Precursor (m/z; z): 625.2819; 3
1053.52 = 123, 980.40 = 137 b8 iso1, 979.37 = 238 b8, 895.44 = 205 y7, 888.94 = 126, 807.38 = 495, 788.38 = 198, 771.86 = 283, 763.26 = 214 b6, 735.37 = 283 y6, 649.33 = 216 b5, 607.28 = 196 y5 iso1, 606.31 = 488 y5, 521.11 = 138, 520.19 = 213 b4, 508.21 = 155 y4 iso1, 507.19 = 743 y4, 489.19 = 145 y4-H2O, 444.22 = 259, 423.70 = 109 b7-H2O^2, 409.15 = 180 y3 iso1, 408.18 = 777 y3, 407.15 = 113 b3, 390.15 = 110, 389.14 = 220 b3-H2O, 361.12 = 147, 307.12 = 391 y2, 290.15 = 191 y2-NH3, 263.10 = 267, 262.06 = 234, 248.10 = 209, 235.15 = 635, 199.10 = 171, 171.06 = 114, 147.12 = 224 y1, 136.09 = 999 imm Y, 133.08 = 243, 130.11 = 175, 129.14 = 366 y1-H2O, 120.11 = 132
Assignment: KYDIENTDC[+57.0215]EVVTC[+57.0215]K (confidence 0.99)
Precursor error: +0.3 ppm
Neutral mass: 1872.824 Da

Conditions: Species: Plasmodium berghei anka. Recorded for this sample: strain: ANKA. The fragment scans are low resolution (about ±0.5 m/z).